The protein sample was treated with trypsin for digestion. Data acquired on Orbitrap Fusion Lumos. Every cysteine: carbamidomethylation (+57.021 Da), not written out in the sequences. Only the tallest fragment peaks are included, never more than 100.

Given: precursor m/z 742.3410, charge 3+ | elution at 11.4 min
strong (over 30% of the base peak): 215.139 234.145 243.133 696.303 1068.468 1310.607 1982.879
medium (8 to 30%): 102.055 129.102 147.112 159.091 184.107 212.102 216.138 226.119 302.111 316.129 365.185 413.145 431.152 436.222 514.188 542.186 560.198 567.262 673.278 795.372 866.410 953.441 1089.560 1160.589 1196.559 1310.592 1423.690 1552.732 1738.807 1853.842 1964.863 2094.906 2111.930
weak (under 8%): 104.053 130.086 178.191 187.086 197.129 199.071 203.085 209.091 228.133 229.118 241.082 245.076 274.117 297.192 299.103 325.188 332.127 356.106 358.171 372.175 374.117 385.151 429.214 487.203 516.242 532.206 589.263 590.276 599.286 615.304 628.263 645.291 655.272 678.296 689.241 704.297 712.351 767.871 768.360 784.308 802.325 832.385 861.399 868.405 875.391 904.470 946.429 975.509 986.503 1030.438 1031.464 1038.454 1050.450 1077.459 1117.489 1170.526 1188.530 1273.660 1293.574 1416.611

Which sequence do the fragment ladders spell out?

Since the precursor at m/z 742.3410 has charge 3+, its neutral mass is 2224.001 Da.

y ladder, read from the C-terminal end, beginning with water plus a proton (19.018):
y1 147.112: +128.094 = K
y2 234.145: +87.033 = S
y3 365.185: +131.040 = M
y4 436.222: +71.037 = A
y5 567.262: +131.040 = M
y6 696.303: +129.041 = E
y7 795.372: +99.069 = V
y8 866.410: +71.038 = A
y9 953.441: +87.031 = S
y10 1068.468: +115.027 = D
y11 1196.559: +128.091 = K
y12 1310.607: +114.048 = N
y13 1423.690: +113.083 = L/I
y14 1552.732: +129.042 = E
y15 1738.807: +186.075 = W
y16 1853.842: +115.035 = D
y17 1982.879: +129.037 = E
y18 2111.930: +129.051 = E
Subtracting the last y ion from MH+: 113.08 = L/I

b series, N-terminal residue first, counted from a proton (1.007):
b2 243.133: +242.126 = a gap (could be E + L/I, or K + N, in either order)
b3 372.175: +129.042 = E
b4 487.203: +115.028 = D
b5 673.278: +186.075 = W
b6 802.325: +129.047 = E

So the match is LEEDWEINKDSAVEMAMSK, and its mass works out to 2224.003 Da. The masses do not tell L from I, so that choice is not read from the ladders.

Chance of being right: 0.99
Matched peaks:
mz,ion
102.055,immonium E
104.053,immonium M
129.102,y1-H2O
130.086,y1-NH3
147.112,y1
159.091,immonium W
203.085,internal MA
215.139,a2
228.133,internal IN
229.118,internal VE
234.145,y2
243.133,b2
245.076,internal ED
274.117,internal DW-CO
302.111,internal DW
316.129,internal WE
332.127,internal EMA
356.106,internal EED-H2O
358.171,internal NKD
365.185,y3
372.175,b3
374.117,internal EED
413.145,internal EDW-H2O
429.214,internal WEI
431.152,internal EDW
436.222,y4
487.203,b4
560.198,internal EEDW
567.262,y5
590.276,y11-NH3^2
645.291,a5
655.272,b5-H2O
673.278,b5
678.296,y6-H2O
696.303,y6
712.351,y13^2
767.871,y14-H2O^2
768.360,y14-NH3^2
784.308,b6-H2O
795.372,y7
802.325,b6
861.399,y15-NH3^2
866.410,y8
953.441,y9
1050.450,y10-H2O
1068.468,y10
1196.559,y11
1293.574,y12-NH3
1310.607,y12
1423.690,y13
1552.732,y14
1738.807,y15
1853.842,y16
1964.863,y17-H2O
1982.879,y17
2094.906,y18-NH3
2111.930,y18